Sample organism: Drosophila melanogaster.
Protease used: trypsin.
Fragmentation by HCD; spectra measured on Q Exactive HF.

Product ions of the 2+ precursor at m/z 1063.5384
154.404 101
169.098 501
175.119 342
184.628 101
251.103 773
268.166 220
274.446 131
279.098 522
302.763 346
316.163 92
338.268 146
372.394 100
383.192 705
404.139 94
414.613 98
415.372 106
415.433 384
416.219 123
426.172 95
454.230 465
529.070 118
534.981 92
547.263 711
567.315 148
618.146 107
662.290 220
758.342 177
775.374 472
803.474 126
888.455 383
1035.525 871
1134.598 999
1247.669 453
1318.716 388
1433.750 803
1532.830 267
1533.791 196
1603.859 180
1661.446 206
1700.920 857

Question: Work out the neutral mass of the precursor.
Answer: It comes to 2125.062 Da, via (m/z − 1.00728) × 2.

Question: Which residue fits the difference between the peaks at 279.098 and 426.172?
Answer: The gap equals 147.074 and corresponds to phenylalanine (F), which has a residue mass of 147.068.

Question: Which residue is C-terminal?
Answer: Arginine, written R.

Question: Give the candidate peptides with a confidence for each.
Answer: DYFPAVDAIVFLIDAWDR (prob. 99%)

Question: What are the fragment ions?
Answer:
1134.598  y9
1035.525  y8
1700.920  y15
1433.750  y12
251.103  a2
547.263  y4
383.192  int. PAVD
279.098  b2
169.098  int. PA
775.374  y6
454.230  int. PAVDA
1247.669  y10
1318.716  y11
888.455  y7
175.119  y1
1532.830  y13
662.290  y5
268.166  int. PAV
1603.859  y14
758.342  y6-17
567.315  int. PAVDAI
426.172  b3

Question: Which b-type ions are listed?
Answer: b2 and b3.

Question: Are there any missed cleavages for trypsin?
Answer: No missed sites.

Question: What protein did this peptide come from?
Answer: small monomeric GTPase (Sar1, Q9NFN8), residues 99 to 116.